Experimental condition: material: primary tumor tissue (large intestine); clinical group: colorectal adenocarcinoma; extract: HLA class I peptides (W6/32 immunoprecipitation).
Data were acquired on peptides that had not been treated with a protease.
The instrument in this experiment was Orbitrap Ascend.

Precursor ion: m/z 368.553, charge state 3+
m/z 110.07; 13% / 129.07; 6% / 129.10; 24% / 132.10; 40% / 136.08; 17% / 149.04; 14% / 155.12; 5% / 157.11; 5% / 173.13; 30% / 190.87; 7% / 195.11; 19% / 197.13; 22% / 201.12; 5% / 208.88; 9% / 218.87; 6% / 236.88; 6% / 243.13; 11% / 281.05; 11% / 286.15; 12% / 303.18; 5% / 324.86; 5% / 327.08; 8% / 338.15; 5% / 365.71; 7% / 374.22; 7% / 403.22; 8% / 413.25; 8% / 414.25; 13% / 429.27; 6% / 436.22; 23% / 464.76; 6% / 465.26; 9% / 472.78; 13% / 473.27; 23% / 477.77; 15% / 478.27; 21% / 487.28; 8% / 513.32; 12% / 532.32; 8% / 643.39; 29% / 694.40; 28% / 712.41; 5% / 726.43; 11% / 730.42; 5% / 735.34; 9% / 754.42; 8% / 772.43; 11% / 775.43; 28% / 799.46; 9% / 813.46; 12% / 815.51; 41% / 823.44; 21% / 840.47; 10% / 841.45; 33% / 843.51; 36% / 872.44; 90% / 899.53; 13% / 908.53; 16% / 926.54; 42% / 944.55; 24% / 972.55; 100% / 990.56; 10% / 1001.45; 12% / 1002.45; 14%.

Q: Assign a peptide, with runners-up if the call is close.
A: REKTKSLEI (0.99)

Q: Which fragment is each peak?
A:
b8: 972.55
a7: 815.51
y1: 132.10
b7: 843.51
b5: 643.39
a8: 944.55
b8-NH3++: 478.27
b8-H2O++: 477.77
b3: 414.25
b2: 286.15
y2-H2O: 243.13
b7-H2O++: 413.25
b6++: 365.71
b6-H2O: 712.41
b6: 730.42

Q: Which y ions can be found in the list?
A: y1.

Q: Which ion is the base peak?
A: That peak, m/z 972.55, is b8: the first 8 residues (REKTKSLE), charge 1+.

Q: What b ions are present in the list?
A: b2, b3, b5, b6, b7 and b8.

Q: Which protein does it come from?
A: Zinc finger CCCH domain-containing protein 13 (ZC3H13, Q5T200), residues 1235 to 1243.